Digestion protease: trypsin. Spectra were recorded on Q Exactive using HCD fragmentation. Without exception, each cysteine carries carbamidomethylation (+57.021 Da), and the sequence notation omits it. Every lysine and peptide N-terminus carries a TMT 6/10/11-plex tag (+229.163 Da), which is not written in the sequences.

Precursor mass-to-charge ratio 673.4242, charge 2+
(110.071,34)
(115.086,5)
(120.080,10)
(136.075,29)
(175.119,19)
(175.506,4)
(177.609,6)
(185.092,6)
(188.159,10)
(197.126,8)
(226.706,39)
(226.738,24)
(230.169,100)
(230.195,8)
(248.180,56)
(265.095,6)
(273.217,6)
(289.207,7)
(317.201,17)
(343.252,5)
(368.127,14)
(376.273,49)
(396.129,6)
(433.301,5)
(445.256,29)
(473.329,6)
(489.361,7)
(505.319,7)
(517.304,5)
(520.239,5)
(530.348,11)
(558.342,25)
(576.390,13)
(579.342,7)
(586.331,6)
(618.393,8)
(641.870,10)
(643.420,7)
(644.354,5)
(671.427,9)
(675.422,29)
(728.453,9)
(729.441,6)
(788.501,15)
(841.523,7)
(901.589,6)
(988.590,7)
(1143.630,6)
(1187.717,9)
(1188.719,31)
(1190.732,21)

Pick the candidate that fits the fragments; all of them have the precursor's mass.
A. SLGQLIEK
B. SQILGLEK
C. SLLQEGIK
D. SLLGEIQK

B fits best.

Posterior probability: 99%
Ions assigned: 230.169 (whole tag), 289.207 (a1), 317.201 (b1), 376.273 (y1), 445.256 (b2), 505.319 (y2), 530.348 (a3), 558.342 (b3), 618.393 (y3), 671.427 (b4), 675.422 (y4), 728.453 (b5), 788.501 (y5), 841.523 (b6), 901.589 (y6)